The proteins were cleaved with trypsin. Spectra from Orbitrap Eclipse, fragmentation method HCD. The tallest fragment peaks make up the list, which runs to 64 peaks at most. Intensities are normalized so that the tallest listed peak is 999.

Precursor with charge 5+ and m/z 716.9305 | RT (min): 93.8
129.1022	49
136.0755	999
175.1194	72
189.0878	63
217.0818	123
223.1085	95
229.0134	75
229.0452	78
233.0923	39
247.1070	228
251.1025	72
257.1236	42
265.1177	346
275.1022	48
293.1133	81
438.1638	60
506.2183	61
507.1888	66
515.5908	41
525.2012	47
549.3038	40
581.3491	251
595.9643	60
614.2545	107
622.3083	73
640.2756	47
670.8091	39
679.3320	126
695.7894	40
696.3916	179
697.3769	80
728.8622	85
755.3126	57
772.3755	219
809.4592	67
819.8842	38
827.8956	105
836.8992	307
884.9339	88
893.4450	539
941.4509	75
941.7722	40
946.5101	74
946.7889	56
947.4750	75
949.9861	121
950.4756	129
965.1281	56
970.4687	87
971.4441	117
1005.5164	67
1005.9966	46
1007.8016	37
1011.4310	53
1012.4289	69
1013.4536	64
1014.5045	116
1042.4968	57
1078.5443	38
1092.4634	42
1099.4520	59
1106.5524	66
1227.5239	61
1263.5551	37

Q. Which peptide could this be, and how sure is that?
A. EYYSEADASHC[Carbamidomethyl]IQQILESVNHC[Carbamidomethyl]HLN[Deamidated]GIVHR [near certain, 98%]

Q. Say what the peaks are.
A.
immonium Y	136.0755
y1	175.1194
internal SE-CO	189.0878
internal SE	217.0818
internal YS-CO	223.1085
internal YS-H2O	233.0923
internal YS	251.1025
internal QQ	257.1236
a2	265.1177
b2-H2O	275.1022
b2	293.1133
b3-H2O	438.1638
b4-H2O	525.2012
y5	581.3491
y15³⁺	595.9643
y10²⁺	622.3083
y11-NH3²⁺	670.8091
y11²⁺	679.3320
y12²⁺	728.8622
y13²⁺	772.3755
y7	809.4592
y14-H2O²⁺	827.8956
y14²⁺	836.8992
y15-NH3²⁺	884.9339
y15²⁺	893.4450
y8	946.5101
y24³⁺	946.7889
y16²⁺	949.9861
y25³⁺	970.4687
y17-NH3²⁺	1005.5164
y27³⁺	1042.4968
y9	1106.5524

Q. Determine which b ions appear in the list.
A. b2.

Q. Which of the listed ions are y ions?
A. y1, y5, y7, y8, y9, y10, y11, y12, y13, y14, y15, y16, y24, y25 and y27.

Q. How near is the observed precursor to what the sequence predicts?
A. Referenced to the computed m/z of 716.9325, the error is -2.7 ppm.

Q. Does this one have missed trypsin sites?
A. Zero missed sites.